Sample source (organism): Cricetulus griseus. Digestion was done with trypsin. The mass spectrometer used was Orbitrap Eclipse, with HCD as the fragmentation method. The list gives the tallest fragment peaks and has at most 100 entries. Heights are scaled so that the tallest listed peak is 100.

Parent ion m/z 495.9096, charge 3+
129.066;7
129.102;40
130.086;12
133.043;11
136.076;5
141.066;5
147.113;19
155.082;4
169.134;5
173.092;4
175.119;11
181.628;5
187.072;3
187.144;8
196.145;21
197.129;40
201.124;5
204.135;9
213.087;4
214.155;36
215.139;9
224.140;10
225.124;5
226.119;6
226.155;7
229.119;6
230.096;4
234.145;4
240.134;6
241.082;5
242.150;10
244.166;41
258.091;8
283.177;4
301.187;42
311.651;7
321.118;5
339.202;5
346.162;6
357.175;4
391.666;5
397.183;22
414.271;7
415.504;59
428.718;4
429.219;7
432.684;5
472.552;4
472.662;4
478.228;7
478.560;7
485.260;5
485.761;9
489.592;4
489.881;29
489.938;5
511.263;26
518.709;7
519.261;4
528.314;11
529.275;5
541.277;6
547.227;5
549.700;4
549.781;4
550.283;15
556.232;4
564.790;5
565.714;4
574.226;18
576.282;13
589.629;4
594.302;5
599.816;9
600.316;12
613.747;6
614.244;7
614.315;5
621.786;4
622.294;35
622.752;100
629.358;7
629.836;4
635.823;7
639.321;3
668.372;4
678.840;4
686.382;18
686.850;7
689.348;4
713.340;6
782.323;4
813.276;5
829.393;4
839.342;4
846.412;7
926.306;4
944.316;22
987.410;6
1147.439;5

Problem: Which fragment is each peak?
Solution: 129.102 -> y1-H2O | 130.086 -> y1-NH3 | 133.043 -> immonium C(cam) | 147.113 -> y1 | 226.155 -> y2-H2O | 241.082 -> b2-H2O | 244.166 -> y2 | 311.651 -> b5-H2O++ | 391.666 -> b6-H2O++ | 397.183 -> b3-H2O | 414.271 -> y4 | 511.263 -> ERPQ internal | 528.314 -> y5 | 556.232 -> b10-H2O++ | 614.315 -> y11++ | 621.786 -> b11++ | 622.294 -> b5-H2O | 629.358 -> y6 | 668.372 -> y7-H2O | 678.840 -> y12++ | 686.382 -> y7 | 782.323 -> b6-H2O | 829.393 -> y8-NH3 | 839.342 -> b7-H2O | 846.412 -> y8

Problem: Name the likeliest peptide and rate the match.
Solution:
#1 EERPQC[+57.0215]GTNGLPK | highly likely, 95%
Probable second peptide in the scan: QLPC[+57.0215]NC[+57.0215]HGSMPGK/3 at m/z 495.89, with 204.135 -> y2 | 242.150 -> b2 | 301.187 -> y3 | 339.202 -> b3 | 519.261 -> y5 | 576.282 -> y6 | 713.340 -> y7 | 987.410 -> y9 | 1147.439 -> y10